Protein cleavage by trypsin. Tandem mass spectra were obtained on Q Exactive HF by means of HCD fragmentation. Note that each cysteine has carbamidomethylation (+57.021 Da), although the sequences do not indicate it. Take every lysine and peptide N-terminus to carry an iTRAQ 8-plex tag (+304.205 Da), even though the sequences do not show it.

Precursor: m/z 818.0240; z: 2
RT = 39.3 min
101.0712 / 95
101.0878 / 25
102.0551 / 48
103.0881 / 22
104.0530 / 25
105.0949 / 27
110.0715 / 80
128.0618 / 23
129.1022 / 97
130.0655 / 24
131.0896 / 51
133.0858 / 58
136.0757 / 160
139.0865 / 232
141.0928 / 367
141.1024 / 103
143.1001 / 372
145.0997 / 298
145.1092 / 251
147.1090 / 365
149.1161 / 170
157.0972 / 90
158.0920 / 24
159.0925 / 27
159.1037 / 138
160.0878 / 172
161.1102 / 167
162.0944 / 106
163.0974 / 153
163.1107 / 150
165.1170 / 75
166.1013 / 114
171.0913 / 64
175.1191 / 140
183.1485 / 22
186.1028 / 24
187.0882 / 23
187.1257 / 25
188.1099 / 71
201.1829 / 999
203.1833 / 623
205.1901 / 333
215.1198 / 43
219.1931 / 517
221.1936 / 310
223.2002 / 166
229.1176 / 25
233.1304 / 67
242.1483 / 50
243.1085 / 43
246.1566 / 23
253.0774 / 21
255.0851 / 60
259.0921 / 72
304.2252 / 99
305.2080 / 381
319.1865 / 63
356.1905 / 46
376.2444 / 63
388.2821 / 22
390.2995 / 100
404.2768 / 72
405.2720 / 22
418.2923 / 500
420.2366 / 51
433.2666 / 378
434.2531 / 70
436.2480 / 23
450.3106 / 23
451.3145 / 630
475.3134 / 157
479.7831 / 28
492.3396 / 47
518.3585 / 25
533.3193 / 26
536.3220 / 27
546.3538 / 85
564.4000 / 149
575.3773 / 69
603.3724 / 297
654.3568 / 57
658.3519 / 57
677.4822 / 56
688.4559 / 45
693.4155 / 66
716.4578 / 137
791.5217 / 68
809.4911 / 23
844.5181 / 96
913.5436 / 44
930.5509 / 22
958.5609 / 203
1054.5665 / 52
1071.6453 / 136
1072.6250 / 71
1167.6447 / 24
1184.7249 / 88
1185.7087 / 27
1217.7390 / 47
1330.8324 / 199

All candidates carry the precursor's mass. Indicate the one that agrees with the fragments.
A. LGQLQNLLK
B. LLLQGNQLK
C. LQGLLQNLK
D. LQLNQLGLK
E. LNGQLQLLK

(A)
b and y ion matches: 13 for A, 6 for B, 9 for C, 7 for D and 8 for E.

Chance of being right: 0.99
What each peak is: 101.07 immonium Q; 305.21 tag ion; 356.19 LQN internal; 390.30 a(1); 418.29 b(1); 451.31 y(1); 475.31 b(2); 564.40 y(2); 575.38 a(3); 603.37 b(3); 677.48 y(3); 716.46 b(4); 791.52 y(4); 809.49 parent-NH3++; 844.52 b(5); 958.56 b(6); 1071.65 b(7); 1184.72 b(8); 1217.74 y(8)